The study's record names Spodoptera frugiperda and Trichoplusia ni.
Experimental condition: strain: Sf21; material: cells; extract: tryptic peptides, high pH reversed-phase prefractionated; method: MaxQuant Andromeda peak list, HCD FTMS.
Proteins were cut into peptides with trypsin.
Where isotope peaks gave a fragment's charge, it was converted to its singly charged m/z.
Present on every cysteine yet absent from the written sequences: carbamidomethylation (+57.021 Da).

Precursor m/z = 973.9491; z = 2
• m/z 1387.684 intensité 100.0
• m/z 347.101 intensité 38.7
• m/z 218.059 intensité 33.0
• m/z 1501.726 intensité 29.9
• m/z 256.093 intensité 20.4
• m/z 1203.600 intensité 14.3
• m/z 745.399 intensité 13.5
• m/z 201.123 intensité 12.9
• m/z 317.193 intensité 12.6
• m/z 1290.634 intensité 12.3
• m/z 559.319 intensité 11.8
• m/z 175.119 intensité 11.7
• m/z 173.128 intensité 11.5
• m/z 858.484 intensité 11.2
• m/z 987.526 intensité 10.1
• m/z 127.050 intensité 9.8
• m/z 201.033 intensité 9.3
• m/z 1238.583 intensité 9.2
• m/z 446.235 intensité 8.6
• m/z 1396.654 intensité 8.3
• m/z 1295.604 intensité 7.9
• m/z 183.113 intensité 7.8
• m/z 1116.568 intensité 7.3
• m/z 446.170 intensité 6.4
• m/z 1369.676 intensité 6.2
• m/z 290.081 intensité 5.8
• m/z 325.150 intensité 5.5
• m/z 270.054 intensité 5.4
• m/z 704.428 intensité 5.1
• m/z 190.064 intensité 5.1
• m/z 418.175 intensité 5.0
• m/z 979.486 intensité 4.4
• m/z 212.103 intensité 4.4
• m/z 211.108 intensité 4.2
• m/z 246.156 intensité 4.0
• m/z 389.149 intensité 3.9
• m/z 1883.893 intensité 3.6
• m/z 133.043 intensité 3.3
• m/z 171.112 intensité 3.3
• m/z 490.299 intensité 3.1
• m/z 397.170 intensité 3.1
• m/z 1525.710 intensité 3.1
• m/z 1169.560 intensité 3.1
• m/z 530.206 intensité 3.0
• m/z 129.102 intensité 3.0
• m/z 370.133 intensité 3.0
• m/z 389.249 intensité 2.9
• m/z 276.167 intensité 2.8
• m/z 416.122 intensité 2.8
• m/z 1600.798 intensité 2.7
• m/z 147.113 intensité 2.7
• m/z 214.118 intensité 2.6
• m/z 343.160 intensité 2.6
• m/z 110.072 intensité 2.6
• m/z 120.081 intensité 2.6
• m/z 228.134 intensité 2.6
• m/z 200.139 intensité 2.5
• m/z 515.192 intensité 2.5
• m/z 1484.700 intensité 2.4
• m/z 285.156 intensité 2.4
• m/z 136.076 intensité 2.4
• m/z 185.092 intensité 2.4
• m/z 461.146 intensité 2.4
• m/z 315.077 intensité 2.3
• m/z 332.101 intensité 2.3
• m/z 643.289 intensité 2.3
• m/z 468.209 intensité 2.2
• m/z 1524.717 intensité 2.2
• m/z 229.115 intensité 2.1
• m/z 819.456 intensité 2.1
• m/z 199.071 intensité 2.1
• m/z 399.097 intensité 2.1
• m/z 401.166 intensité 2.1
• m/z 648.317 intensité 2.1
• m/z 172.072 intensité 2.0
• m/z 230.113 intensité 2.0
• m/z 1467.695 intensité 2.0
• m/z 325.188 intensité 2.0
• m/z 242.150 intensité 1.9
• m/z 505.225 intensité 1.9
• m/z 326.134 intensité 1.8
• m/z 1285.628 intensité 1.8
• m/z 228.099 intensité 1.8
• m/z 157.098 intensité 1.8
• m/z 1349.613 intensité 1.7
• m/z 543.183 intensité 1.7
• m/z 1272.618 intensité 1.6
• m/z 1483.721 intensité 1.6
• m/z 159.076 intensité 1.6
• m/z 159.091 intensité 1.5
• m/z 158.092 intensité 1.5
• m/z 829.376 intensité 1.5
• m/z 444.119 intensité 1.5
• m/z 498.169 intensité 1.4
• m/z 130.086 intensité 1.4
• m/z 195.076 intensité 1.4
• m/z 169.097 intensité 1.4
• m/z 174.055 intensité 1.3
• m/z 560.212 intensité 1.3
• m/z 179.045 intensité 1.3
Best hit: GCEVNPSSEELWLEAAR - very high, 99%
Elemental formula: C82H127N23O30S
Calculated mass: 1945.8840 Da
Matched intensity: 64%
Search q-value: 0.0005
Interpreted peaks:
133.043	imm. C(cam)
157.098	PS-CO internal
158.092	y1-NH3
159.091	imm. W
175.119	y1
185.092	PS internal
190.064	a2
212.103	NP internal
214.118	VN internal
218.059	b2
246.156	y2
290.081	CE internal
317.193	y3
325.150	EVN-H2O internal
343.160	EVN internal
347.101	b3
389.149	CEV internal
401.166	PSSE internal
418.175	a4
446.170	b4
446.235	y4
530.206	PSSEE internal
543.183	b5-NH3
559.319	y5
560.212	b5
643.289	PSSEEL internal
745.399	y6
858.484	y7
987.526	y8
1116.568	y9
1203.600	y10
1272.618	y11-H2O
1290.634	y11
1369.676	y12-H2O
1387.684	y12
1483.721	y13-H2O
1484.700	y13-NH3
1501.726	y13
1600.798	y14